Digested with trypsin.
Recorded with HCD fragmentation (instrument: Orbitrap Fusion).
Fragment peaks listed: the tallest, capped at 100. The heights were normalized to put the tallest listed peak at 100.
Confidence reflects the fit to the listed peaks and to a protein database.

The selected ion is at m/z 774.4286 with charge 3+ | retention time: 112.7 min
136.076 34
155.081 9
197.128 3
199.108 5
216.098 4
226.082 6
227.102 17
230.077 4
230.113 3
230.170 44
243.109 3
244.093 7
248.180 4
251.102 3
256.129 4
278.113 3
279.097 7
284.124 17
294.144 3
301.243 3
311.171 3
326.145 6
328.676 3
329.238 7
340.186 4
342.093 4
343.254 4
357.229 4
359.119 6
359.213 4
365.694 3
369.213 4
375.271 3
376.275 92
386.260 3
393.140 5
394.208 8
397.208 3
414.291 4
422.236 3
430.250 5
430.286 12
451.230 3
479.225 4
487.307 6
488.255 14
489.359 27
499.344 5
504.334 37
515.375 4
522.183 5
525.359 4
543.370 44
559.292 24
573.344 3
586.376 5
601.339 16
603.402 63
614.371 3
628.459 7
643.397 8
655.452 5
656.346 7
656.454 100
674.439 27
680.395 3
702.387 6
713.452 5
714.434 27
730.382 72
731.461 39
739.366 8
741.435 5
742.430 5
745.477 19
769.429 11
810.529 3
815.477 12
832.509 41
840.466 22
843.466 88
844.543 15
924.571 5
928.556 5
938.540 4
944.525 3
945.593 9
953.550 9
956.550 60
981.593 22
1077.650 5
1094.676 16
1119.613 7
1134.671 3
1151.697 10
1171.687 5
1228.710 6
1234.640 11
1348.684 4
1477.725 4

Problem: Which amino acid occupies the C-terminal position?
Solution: Residue: lysine (K).

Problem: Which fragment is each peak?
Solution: y(1) at 376.275 | y(2) at 489.359 | y(3) at 603.402 | y(4) at 731.461 | y(5) at 844.543 | b(1) at 359.213 | b(2) at 488.255 | b(3) at 601.339 | b(4) at 730.382 | b(5) at 843.466 | b(6) at 956.550 | b(7) at 1119.613 | b(8) at 1234.640 | b(9) at 1348.684 | b(10) at 1477.725 | y(3)-NH3 at 586.376 | y(4)-H2O at 713.452 | y(4)-NH3 at 714.434 | b(6)-H2O at 938.540 | a(3) at 573.344 | a(4) at 702.387 | a(6) at 928.556 | internal NE-CO at 216.098 | internal NE-H2O at 226.082 | internal DN at 230.077 | internal QN at 243.109 | internal NE at 244.093 | internal YD-CO at 251.102 | internal YD at 279.097 | internal DNE at 359.119 | internal YDN at 393.140 | internal YDNE at 522.183 | imm. Y at 136.076 | cleaved tag at 230.170

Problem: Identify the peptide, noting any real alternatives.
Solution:
- (+229.16)-EEIELLYDNEIQNLK(+229.16) | confident

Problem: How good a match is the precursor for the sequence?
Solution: From the calculated m/z, 774.4262, an error of +3.1 ppm follows.

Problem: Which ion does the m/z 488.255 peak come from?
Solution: m/z 488.255, ion b(2), the first 2 residues (EE), charge 1+.

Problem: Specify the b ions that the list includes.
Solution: b1, b2, b3, b4, b5, b6, b7, b8, b9 and b10.

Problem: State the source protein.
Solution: Lamin-C (LamC, Q03427), residues 276 to 290.